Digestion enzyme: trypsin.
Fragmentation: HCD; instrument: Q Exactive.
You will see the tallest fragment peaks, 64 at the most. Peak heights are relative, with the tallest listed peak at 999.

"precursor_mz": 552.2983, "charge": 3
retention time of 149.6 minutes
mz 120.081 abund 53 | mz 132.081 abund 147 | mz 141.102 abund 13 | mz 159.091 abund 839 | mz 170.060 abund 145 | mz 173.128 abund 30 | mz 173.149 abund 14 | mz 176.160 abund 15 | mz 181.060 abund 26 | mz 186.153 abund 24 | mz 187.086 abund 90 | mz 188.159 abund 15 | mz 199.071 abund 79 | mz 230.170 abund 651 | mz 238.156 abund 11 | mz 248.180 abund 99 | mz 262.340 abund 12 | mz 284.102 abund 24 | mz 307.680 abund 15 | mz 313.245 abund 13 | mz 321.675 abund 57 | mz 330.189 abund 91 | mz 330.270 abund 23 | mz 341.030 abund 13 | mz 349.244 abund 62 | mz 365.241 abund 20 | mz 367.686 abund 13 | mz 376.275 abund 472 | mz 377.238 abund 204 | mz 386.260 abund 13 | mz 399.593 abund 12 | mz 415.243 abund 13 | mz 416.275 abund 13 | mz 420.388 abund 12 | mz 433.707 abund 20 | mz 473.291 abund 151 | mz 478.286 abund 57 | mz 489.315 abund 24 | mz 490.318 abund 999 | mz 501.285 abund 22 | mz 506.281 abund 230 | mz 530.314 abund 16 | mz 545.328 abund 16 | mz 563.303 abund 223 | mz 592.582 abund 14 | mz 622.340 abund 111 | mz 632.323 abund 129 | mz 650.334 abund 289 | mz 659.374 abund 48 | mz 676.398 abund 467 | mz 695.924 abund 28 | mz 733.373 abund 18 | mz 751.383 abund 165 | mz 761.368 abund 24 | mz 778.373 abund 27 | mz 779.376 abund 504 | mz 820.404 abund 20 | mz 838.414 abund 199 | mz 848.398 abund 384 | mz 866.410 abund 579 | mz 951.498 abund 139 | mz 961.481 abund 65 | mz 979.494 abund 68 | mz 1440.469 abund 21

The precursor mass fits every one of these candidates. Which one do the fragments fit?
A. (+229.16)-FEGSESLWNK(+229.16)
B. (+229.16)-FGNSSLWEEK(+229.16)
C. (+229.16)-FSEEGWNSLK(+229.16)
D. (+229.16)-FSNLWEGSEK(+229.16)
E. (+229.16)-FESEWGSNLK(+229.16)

Option A: (+229.16)-FEGSESLWNK(+229.16). Matching the b and y ions to the spectrum gives 10 for A, 2 for B, 3 for C, 2 for D and 3 for E.

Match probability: 99%
Annotation:
376.275	y1+ +K(+229.16)
490.318	y2+ +N
676.398	y3+ +W
377.238	b1+ +(+229.16)-F
506.281	b2+ +E
563.303	b3+ +G
650.334	b4+ +S
779.376	b5+ +E
866.410	b6+ +S
979.494	b7+ +L
473.291	y2-NH3+
659.374	y3-NH3+
330.189	y3-NH3++
632.323	b4-H2O+
761.368	b5-H2O+
848.398	b6-H2O+
961.481	b7-H2O+
349.244	a1+
478.286	a2+
622.340	a4+
751.383	a5+
838.414	a6+
951.498	a7+
120.081	F immonium
159.091	W immonium
230.170	intact tag